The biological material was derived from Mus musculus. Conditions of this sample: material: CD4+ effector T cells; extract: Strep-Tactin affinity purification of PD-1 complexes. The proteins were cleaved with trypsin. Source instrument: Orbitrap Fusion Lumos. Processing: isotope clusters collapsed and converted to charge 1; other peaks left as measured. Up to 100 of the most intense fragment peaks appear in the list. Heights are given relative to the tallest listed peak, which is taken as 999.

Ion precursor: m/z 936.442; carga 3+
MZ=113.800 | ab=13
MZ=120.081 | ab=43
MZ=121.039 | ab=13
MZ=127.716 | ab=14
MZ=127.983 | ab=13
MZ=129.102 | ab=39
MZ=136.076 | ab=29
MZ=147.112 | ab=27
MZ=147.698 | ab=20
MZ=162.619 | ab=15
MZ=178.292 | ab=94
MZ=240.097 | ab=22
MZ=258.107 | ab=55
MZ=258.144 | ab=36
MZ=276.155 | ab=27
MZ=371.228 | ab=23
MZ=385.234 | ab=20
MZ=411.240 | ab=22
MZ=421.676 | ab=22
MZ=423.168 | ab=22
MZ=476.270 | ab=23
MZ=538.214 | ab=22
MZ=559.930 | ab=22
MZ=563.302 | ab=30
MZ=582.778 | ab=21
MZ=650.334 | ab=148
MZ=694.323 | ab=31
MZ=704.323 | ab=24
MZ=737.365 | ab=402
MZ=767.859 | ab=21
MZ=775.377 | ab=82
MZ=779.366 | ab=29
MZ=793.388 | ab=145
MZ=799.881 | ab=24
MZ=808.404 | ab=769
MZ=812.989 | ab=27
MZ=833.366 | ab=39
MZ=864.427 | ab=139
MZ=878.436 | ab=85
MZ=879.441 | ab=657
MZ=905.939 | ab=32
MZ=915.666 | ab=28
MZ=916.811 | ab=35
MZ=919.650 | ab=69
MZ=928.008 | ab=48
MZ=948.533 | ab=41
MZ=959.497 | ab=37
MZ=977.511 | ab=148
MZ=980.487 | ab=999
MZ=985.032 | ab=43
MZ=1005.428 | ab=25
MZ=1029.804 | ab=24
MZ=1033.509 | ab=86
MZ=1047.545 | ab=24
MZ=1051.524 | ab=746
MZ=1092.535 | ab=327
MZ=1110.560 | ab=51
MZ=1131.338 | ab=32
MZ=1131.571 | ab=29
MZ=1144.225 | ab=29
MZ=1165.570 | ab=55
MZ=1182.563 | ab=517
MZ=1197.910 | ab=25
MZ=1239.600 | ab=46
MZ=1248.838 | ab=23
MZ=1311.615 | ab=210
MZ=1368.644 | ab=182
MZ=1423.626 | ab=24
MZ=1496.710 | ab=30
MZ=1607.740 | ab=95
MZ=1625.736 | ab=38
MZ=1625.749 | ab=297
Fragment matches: y1 +K = 147.112 | y2 +E = 276.155 | y4 +SL = 476.270 | y5 +S = 563.302 | y6 +S = 650.334 | y7 +S = 737.365 | y8 +A = 808.404 | y9 +A = 879.441 | y10 +T = 980.487 | y11 +A = 1051.524 | y12 +M = 1182.563 | y13 +E = 1311.615 | b2 +EK = 258.144 | b3 +L = 371.228 | b5 +C(cam)Y = 694.323 | b6 +V = 793.388 | b7 +A = 864.427 | b8 +L = 977.511 | b9 +D = 1092.535 | b10 +F = 1239.600 | b11 +E = 1368.644 | b12 +Q = 1496.710 | b13 +E = 1625.749 | y1-H2O = 129.102 | y11-H2O = 1033.509 | y12-H2O^2 = 582.778 | b6-H2O = 775.377 | b8-H2O = 959.497 | b13-H2O = 1607.740 | int EQ-H2O = 240.097 | int EQ = 258.107 | int C(cam)YV = 423.168 | Imm-F = 120.081 | Imm-Y = 136.076
Candidates:
  EKLC(cam)YVALDFEQEMATAASSSSLEK [almost certain]
Modified residues: carbamidomethylation on C4 | Formula: C120H191N29O44S2 | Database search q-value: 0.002 | Observed mass: 2806.304 Da